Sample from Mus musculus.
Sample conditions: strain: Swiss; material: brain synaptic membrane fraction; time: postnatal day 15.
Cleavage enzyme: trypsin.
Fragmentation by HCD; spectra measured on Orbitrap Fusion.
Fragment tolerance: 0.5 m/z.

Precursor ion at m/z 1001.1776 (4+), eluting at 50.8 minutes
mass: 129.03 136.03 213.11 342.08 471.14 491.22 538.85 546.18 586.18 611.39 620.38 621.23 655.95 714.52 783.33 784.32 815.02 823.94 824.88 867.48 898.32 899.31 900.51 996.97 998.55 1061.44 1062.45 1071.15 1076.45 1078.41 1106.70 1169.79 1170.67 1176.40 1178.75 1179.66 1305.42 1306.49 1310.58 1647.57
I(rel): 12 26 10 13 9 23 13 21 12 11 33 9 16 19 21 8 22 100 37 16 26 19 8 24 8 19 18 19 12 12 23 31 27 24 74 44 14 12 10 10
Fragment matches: 129.03 y1-18, 136.03 immonium Y, 491.22 y4, 538.85 b11^2+, 546.18 b6, 611.39 b12-18^2+, 620.38 y5 or b12^2+, 655.95 b13^2+, 714.52 b20^3+, 783.33 y6, 784.32 y6 13C, 823.94 y13^2+, 867.48 y14^2+, 898.32 y7, 899.31 y7 13C, 996.97 prec-18^4+, 1061.44 y8, 1071.15 b20^2+, 1076.45 b11, 1106.70 b21^2+, 1176.40 y9, 1178.75 b23^2+, 1305.42 y10, 1306.49 y10 13C, 1310.58 b13
Putative IDs:
#1 DSGGKTPGDFNYAYQKPENAAGSPDEEDYDYESQEK: 0.90
Modified residues: none | Mass error: +3.5 ppm | Matched intensity: 69% | Backbone bonds with an ion: 13 of 35 | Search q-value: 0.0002 | Species: Mus musculus | Measured neutral mass: 4000.681 Da | Stretches of unproven order: D1-T6, P7-N11, Y12-A13, Y14-A20, P24-E26, Y31-E32, S33-K36